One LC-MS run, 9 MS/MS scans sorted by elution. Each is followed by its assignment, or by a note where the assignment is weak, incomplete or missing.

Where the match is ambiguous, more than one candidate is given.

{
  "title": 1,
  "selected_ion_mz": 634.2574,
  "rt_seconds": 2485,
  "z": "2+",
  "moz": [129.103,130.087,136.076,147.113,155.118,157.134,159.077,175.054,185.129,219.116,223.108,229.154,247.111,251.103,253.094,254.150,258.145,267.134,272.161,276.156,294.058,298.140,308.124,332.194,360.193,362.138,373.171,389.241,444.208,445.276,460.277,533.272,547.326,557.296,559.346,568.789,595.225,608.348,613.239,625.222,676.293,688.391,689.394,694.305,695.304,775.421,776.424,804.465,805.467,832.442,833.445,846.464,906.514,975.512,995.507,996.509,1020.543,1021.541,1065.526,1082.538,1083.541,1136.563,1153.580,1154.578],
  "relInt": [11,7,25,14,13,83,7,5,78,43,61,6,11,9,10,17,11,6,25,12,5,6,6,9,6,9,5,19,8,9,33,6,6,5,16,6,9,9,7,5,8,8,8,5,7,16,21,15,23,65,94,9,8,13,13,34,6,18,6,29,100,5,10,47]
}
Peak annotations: y2 = 267.134; b2 = 253.094; b6 = 613.239; b6-18 = 595.225
Possible sequences: {"DHAGMTPSGM(+15.99)TF": 0.40}

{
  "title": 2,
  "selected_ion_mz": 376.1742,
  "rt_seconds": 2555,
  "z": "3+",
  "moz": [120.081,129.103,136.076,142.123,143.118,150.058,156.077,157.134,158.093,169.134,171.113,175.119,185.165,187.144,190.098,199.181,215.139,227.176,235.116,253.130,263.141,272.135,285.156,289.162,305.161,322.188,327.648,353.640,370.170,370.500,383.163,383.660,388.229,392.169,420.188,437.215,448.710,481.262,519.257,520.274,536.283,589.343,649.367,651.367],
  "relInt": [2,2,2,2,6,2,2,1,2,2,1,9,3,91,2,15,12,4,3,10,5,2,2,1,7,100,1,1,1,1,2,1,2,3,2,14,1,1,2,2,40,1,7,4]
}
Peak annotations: y1 = 175.119; y2 = 289.162; y3 = 388.229; y5^2 = 327.648; y6^2 = 392.169; y7^2 = 448.710; y1-17 = 158.093; y2-17 = 272.135; y6-18^2 = 383.163; y6-17^2 = 383.660; precursor-18^3 = 370.170; precursor-17^3 = 370.500
Possible sequences: {"ETIEEVVNR and a calcium ion in place of two protons (+37.947 Da), position not fixed by the fragments": 0.40}

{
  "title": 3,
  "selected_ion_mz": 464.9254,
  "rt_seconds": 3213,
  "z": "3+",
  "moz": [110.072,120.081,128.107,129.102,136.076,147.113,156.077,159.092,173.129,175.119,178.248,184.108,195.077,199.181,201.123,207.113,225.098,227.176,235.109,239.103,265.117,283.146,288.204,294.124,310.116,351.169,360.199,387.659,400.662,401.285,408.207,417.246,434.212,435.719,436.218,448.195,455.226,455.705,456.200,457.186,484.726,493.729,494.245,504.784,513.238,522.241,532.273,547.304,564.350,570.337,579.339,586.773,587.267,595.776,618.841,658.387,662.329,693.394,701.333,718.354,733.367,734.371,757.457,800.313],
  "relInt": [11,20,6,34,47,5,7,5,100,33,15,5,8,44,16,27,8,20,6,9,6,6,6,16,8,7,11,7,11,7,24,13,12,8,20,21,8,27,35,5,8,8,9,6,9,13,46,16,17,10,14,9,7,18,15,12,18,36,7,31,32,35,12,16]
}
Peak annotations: y1 = 175.119; y2 = 288.204; y3 = 401.285; y5 = 658.387; y6 = 757.457; y8^2 = 504.784; y10^2 = 618.841; b7-17 = 718.354; a2 = 129.102; imm. H = 110.072
Possible sequences: {"GVDINHVQEIIR": 0.90}
Modifications: none
Precursor mass error: +1.6 ppm

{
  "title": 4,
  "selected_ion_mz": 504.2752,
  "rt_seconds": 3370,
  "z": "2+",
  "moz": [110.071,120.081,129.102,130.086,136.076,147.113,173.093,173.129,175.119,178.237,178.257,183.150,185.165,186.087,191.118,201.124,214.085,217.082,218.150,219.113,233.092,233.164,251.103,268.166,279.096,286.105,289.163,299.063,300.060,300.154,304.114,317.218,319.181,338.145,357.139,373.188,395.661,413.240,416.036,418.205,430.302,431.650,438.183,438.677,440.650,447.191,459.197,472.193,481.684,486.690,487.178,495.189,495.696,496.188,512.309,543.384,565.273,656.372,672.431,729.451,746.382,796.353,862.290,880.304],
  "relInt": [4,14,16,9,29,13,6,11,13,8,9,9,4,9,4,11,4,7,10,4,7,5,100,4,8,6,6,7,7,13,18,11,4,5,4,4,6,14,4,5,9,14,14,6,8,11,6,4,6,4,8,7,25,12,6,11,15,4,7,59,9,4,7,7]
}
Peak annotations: y1 = 147.113; y2 = 218.150; y3 = 317.218; y4 = 430.302; y5 = 543.384; y6 = 672.431; y7 = 729.451; b2 = 279.096; y1-18 = 129.102; y1-17 = 130.086; y2-17 = 201.124; a2 = 251.103; internal GEI = 300.154; internal GEIL = 413.240; imm. Y = 136.076
Possible sequences: {"N(+0.98)YGEILVAK": 0.98}
Modifications: deamidation on N1
Precursor mass error: +2.3 ppm

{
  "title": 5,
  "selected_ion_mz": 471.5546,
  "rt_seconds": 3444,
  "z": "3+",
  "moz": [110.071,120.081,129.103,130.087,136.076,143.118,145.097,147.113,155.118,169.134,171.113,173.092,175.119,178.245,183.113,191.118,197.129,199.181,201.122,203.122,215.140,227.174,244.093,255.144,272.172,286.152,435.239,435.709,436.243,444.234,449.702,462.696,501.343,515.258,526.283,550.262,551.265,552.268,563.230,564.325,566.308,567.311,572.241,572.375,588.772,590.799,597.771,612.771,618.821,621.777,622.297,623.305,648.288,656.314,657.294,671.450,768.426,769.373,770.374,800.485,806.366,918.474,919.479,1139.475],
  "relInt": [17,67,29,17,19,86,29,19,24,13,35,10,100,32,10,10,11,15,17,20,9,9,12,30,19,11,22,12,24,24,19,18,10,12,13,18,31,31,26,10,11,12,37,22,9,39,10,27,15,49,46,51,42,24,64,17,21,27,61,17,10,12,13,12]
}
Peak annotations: y1 = 175.119; y5 = 515.258; y11^2 = 572.241; y12^2 = 621.777; y13^2 = 657.294; b2 = 171.113; y8-18^2 = 462.696; y12-18^2 = 612.771; y13-18^2 = 648.288; a2 = 143.118; imm. F = 120.081
Possible sequences: {"VAVSGGFLEAGPDR and a calcium ion in place of two protons (+37.947 Da), position not fixed by the fragments": 0.30}

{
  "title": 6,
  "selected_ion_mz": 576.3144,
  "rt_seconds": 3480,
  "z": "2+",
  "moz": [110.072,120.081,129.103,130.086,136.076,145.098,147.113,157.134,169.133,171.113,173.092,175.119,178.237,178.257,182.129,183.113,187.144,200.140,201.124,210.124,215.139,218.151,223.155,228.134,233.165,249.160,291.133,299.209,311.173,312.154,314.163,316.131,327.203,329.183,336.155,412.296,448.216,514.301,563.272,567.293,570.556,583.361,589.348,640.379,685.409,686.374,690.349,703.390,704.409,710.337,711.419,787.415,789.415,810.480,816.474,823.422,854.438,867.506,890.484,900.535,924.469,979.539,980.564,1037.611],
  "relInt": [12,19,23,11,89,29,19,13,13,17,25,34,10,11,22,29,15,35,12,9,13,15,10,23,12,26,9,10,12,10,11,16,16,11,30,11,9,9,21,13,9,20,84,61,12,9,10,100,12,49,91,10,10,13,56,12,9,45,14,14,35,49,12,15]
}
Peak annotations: y1 = 175.119; y5 = 589.348; y6 = 703.390; y7 = 816.474; y8 = 979.539; b2 = 173.092; b3 = 336.155; a2 = 145.098; internal NPV = 311.173; imm. F = 120.081; imm. Y = 136.076
Possible sequences: {"TAYINPVFAR": 0.99}
Modifications: none
Precursor mass error: +0.7 ppm

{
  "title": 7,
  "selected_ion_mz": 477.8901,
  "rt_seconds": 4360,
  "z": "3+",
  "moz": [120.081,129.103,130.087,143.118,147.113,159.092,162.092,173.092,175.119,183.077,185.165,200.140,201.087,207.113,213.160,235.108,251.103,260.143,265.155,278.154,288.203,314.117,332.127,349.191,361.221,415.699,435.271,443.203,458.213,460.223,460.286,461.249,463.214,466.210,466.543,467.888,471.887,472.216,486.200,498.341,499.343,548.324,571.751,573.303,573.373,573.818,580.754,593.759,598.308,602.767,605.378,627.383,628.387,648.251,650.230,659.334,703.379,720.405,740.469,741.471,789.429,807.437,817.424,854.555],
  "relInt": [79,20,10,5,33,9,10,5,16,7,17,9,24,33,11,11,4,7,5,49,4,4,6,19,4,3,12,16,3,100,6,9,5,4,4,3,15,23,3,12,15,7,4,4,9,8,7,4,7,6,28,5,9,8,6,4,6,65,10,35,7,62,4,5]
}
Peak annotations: none made
Possible sequences: unidentified

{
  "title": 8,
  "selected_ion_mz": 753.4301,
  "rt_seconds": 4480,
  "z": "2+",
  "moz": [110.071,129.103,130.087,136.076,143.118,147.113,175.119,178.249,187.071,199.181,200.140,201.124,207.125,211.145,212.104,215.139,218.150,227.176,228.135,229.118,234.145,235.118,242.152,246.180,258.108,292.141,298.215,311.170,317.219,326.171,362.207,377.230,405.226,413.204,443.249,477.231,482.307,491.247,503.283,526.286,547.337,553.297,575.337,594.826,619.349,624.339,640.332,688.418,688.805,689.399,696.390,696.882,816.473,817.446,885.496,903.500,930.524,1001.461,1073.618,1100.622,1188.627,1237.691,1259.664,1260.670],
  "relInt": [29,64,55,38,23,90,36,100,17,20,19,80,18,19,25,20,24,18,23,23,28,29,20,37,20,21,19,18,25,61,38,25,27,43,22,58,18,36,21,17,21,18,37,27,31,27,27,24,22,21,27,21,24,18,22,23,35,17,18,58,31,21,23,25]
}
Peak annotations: y1 = 147.113; y2 = 246.180; y3 = 317.219; y5 = 503.283; y8 = 817.446; y9 = 930.524; y11 = 1100.622; y12 = 1237.691; y12^2 = 619.349; y14^2 = 696.390; b4 = 405.226; b6 = 575.337; b7 = 688.418; b8 = 816.473; b9 = 903.500; b11 = 1073.618; b12 = 1188.627; b12^2 = 594.826; b13 = 1259.664; y1-18 = 129.103; y1-17 = 130.087; b9-18 = 885.496; b9-18^2 = 443.249; a2 = 143.118; a4 = 377.230; a6 = 547.337; internal ADA = 258.108; internal GPH = 292.141; imm. H = 110.071; b13+i = 1260.670
Possible sequences: {"LGPHGLLQSVADAVK isolated at M+1": 0.99}
Modifications: none

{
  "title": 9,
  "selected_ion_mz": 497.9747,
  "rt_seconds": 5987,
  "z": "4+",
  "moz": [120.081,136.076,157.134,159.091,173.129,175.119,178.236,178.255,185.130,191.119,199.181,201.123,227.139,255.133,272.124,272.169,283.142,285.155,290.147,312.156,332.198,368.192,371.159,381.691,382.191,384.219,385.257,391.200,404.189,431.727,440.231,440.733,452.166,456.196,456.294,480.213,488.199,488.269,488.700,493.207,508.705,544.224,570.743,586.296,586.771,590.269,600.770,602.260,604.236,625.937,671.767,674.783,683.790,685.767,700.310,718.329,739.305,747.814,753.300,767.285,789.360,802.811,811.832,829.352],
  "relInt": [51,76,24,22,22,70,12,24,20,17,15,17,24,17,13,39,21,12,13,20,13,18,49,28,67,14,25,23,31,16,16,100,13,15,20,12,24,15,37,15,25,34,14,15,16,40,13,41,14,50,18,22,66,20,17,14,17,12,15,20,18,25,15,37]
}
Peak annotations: y1 = 175.119; y2 = 290.147; y3 = 404.189; y4 = 590.269; y5 = 718.329; y6 = 789.360; y9^2 = 570.743; y11^2 = 683.790; y12^2 = 747.814; y13^2 = 829.352; b2 = 185.130; b3 = 332.198; y11-18^2 = 674.783; y12-17^2 = 739.305; a2 = 157.134; imm. F = 120.081; imm. Y = 136.076; imm. W = 159.091
Possible sequences: {"IAFYQPEEALAQWNDR + a calcium ion in place of two protons (+37.947 Da) (site open)": 0.90}

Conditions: The sample is from Moorella thermoacetica ATCC 39073. Experimental condition: strain: ATCC 39073. Digestion of the proteins employed trypsin. MS/MS on Orbitrap Fusion Lumos, fragmentation by HCD.